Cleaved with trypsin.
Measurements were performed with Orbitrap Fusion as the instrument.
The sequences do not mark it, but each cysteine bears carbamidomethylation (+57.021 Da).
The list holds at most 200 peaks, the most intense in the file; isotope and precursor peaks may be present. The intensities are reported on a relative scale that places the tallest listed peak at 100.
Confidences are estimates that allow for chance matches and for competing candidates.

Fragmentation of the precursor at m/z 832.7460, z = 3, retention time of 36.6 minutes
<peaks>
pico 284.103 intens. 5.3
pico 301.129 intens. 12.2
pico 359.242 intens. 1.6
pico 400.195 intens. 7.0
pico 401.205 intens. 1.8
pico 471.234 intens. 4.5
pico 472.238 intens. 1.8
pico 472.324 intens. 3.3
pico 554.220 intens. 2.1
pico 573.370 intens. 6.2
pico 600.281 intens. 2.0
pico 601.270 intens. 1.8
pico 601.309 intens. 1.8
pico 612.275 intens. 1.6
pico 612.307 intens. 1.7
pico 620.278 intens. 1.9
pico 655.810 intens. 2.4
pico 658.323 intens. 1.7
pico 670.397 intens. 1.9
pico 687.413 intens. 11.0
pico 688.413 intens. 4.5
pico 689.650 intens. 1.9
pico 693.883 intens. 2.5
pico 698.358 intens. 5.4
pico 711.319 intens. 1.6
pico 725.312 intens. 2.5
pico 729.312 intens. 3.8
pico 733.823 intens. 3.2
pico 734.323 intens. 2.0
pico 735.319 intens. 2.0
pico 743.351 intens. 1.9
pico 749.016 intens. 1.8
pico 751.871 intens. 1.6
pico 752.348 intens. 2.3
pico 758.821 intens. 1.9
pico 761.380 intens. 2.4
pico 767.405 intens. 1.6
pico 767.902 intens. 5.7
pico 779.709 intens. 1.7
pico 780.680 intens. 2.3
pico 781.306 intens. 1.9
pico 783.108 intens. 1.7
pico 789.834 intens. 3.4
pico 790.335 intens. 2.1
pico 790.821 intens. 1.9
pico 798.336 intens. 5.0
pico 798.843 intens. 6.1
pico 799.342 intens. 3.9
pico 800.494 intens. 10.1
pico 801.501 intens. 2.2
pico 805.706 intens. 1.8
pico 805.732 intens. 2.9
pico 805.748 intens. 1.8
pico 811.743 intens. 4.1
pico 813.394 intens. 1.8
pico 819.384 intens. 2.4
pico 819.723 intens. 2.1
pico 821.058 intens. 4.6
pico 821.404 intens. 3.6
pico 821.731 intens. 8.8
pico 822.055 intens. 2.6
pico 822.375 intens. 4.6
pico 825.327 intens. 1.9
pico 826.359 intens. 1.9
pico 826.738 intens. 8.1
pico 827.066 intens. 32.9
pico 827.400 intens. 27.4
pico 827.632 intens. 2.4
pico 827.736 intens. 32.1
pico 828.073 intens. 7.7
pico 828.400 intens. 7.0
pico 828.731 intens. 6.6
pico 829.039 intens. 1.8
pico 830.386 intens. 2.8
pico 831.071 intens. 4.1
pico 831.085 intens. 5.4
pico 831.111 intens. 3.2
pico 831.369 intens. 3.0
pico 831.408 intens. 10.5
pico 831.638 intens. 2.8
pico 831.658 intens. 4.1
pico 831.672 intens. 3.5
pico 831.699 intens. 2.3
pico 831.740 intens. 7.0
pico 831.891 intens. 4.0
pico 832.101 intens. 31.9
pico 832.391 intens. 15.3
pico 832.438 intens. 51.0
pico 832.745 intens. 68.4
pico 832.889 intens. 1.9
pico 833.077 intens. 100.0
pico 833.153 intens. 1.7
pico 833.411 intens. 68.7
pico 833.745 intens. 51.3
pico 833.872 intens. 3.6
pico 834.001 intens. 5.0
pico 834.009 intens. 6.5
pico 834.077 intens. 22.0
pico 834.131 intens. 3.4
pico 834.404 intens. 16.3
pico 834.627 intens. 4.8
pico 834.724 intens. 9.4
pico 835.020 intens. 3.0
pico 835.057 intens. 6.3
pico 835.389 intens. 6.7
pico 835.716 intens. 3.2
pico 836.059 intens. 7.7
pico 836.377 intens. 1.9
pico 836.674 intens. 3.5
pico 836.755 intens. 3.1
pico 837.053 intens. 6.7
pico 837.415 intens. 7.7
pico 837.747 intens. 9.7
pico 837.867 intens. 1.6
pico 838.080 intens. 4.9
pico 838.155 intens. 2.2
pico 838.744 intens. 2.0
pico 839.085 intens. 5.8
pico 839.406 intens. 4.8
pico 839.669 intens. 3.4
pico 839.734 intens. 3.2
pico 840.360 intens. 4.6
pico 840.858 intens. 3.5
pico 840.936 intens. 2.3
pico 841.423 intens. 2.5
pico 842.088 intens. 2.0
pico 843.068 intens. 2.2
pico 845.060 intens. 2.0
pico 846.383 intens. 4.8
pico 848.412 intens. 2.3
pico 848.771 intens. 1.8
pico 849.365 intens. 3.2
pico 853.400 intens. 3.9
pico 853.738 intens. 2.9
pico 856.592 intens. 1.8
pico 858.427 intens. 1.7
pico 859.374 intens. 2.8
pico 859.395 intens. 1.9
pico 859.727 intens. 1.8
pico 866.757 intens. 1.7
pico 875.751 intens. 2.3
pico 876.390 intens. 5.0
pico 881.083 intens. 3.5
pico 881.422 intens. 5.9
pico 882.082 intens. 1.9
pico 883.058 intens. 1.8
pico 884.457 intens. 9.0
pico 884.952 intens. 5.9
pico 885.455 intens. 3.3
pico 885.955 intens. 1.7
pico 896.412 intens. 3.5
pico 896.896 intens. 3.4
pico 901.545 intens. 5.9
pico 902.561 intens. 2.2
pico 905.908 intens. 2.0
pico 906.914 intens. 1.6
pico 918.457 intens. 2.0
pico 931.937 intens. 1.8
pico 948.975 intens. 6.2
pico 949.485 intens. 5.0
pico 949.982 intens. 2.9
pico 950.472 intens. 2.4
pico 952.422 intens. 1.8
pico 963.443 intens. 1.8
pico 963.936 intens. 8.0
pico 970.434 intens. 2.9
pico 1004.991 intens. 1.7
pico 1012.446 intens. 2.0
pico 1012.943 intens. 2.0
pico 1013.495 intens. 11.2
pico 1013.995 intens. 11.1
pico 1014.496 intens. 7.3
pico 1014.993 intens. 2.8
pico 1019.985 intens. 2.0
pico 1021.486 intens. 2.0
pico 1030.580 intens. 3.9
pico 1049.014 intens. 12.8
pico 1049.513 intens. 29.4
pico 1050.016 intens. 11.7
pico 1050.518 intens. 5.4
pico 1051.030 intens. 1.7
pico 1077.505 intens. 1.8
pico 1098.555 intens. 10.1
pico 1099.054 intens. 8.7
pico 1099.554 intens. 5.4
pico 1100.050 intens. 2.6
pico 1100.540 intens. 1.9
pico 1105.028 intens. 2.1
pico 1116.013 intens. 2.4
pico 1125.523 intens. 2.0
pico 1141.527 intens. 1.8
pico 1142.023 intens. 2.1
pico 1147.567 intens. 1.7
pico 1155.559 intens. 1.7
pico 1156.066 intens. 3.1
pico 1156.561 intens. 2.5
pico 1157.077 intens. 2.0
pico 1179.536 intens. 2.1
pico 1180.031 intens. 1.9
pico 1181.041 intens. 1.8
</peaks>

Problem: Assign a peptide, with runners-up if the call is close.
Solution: WNVAEESFM[Oxidation]KNNETINTLALR [0.99]

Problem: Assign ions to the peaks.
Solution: 284.103 b2-NH3+; 301.129 b2+; 359.242 y3+; 400.195 b3+; 471.234 b4+; 472.238 b4+ isotope; 472.324 y4+; 573.370 y5+; 600.281 b5+; 670.397 y6-NH3+; 687.413 y6+; 688.413 y6+ isotope; 693.883 y12++; 711.319 b6-H2O+; 725.312 b12-NH3++; 729.312 b6+; 733.823 b12++; 734.323 b12++ isotope; 767.405 y13++; 789.834 b13-NH3++; 790.335 b13-NH3++ isotope; 798.336 b13++; 798.843 b13++ isotope; 799.342 b13++ 2nd isotope; 800.494 y7+; 801.501 y7+ isotope; 826.738 parent-H2O+++; 827.066 parent-NH3+++; 827.400 parent-NH3+++ isotope; 827.736 parent-NH3+++ 2nd isotope; 828.073 parent-NH3+++ 3rd isotope; 832.745 parent+++; 833.077 parent+++ isotope; 833.411 parent+++ 2nd isotope; 833.745 parent+++ 3rd isotope; 840.360 b14-NH3++; 840.858 b14-NH3++ isotope; 840.936 y14++; 884.457 y15++; 884.952 y15++ isotope; 885.455 y15++ 2nd isotope; 885.955 y15++ 3rd isotope; 896.412 b15-H2O++; 896.896 b15-NH3++; 901.545 y8+; 948.975 y16++; 949.485 y16++ isotope; 949.982 y16++ 2nd isotope; 1004.991 y17-NH3++; 1013.495 y17++; 1013.995 y17++ isotope; 1014.496 y17++ 2nd isotope; 1014.993 y17++ 3rd isotope; 1030.580 y9+; 1049.014 y18++; 1049.513 y18++ isotope; 1050.016 y18++ 2nd isotope; 1050.518 y18++ 3rd isotope; 1098.555 y19++; 1099.054 y19++ isotope; 1099.554 y19++ 2nd isotope; 1100.050 y19++ 3rd isotope; 1105.028 b19++; 1155.559 y20++; 1156.066 y20++ isotope; 1156.561 y20++ 2nd isotope

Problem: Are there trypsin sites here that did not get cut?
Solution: 1 in total, after K10.